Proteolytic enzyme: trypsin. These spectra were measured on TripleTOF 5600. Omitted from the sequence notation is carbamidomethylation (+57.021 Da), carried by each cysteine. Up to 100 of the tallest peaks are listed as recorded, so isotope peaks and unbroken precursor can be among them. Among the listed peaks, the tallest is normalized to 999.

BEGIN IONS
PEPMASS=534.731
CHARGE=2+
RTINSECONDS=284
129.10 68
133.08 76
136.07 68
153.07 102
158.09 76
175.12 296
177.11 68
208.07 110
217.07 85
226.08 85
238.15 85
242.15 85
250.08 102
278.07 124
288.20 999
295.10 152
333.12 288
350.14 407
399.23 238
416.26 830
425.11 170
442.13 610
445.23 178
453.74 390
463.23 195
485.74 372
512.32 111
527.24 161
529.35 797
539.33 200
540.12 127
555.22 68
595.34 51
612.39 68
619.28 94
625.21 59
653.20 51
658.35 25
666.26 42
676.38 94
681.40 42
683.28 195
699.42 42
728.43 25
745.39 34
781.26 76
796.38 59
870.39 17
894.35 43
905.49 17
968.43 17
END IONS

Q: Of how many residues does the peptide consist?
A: 8 residues.

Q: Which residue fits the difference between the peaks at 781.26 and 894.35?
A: The difference is 113.09, which corresponds to leucine or isoleucine (L/I), residue mass 113.08.

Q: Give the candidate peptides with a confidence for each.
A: {"(-17.03)-QNS(+79.97)M(+15.99)LQLR": "99%"}

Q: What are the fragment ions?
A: 175.12 (y1); 288.20 (y2); 416.26 (y3); 529.35 (y4); 676.38 (y5); 226.08 (b2); 540.12 (b4); 653.20 (b5); 781.26 (b6); 894.35 (b7); 158.09 (y1-NH3); 399.23 (y3-NH3); 512.32 (y4-NH3); 612.39 (y5-CH4SO); 208.07 (b2-H2O); 295.10 (b3-H3PO4); 442.13 (b4-H3PO4); 555.22 (b5-H3PO4); 683.28 (b6-H3PO4); 796.38 (b7-H3PO4); 625.21 (a5); 485.74 (precursor-H3PO4²⁺); 242.15 (LQ internal)

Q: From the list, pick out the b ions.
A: b2, b4, b5, b6 and b7.